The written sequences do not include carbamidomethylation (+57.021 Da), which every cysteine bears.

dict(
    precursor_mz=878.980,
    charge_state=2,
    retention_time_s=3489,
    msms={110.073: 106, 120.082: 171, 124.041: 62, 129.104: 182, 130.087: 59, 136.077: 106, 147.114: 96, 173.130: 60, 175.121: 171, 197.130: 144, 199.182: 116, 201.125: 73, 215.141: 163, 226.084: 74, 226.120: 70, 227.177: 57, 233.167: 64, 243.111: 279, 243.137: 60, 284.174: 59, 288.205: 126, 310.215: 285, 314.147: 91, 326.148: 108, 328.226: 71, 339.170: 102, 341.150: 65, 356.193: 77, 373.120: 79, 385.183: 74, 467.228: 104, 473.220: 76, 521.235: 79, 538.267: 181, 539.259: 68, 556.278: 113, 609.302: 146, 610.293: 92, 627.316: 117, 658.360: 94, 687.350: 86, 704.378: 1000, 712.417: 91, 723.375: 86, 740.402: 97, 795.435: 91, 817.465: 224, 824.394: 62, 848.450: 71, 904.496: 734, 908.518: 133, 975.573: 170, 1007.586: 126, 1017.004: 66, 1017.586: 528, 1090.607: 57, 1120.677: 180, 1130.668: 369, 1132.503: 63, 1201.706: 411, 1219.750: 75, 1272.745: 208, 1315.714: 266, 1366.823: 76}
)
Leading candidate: EINQAALLSIPGFVER [fairly confident, 90%]
Intensity explained: 61%
Source protein: Short transient receptor potential channel 4-associated protein (TRPC4AP, Q8TEL6)
Organism: Homo sapiens
Neutral mass: 1755.945 Da
Residues whose order the peaks leave open: E1-I2, N3-Q4, P11-E15
Assignments: [(120.08, "imm F"), (173.13, "int. LS-CO"), (175.12, "y1+"), (199.18, "int. LL-CO"), (201.13, "int. LS"), (215.14, "a2+"), (227.18, "int. LL"), (243.11, "int. NQ"), (243.14, "b2+"), (314.15, "int. NQA"), (339.17, "b3-H2O+"), (467.23, "b4-H2O+"), (538.27, "b5-H2O+"), (556.28, "b5+"), (609.30, "b6-H2O+"), (610.29, "b6-NH3+"), (627.32, "b6+"), (687.35, "y6-NH3+"), (704.38, "y6+"), (723.38, "b7-NH3+"), (740.40, "b7+"), (817.47, "y7+"), (904.50, "y8+"), (1017.59, "y9+"), (1130.67, "y10+"), (1201.71, "y11+"), (1272.75, "y12+")]

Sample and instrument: Sample: Homo sapiens. Fragmentation | HCD.